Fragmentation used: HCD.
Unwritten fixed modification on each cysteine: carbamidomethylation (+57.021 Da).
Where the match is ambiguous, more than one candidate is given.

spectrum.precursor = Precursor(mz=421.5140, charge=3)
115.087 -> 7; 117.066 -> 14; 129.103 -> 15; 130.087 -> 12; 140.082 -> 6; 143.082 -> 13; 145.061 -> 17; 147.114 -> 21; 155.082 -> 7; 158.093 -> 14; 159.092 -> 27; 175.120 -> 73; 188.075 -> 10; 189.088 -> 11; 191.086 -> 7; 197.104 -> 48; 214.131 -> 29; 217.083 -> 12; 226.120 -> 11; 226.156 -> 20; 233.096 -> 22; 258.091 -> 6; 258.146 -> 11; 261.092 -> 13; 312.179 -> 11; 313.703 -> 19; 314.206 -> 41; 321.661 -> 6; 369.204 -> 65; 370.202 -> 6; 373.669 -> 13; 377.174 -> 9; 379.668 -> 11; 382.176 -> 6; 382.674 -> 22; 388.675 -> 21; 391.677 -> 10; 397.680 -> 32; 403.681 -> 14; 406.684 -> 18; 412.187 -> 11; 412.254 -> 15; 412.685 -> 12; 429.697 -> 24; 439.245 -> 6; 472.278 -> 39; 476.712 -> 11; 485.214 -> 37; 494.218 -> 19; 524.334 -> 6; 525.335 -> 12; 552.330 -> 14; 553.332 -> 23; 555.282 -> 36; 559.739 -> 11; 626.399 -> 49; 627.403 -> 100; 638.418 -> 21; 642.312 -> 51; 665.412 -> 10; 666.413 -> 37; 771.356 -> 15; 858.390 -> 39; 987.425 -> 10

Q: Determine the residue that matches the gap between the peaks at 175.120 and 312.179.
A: Observed difference: 137.059. Matching residue: histidine (H). Residue mass: 137.059.

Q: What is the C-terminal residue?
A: Arginine, symbol R.

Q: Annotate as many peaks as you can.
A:
  175.120 y1
  312.179 y2
  369.204 y3
  555.282 y4
  642.312 y5
  321.661 y5++
  771.356 y6
  858.390 y7
  429.697 y7++
  987.425 y8
  494.218 y8++
  559.739 y9++
  145.061 b2
  158.093 y1-NH3
  377.174 y6-H2O++
  485.214 y8-H2O++
  258.091 b3-H2O
  117.066 a2
  159.092 imm W

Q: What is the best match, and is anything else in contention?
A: GSMESESWGHR (0.99)

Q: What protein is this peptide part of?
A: KN motif and ankyrin repeat domain-containing protein 4 (KANK4, Q5T7N3), residues 438 to 448.

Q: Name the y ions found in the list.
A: y1, y2, y3, y4, y5, y6, y7, y8 and y9.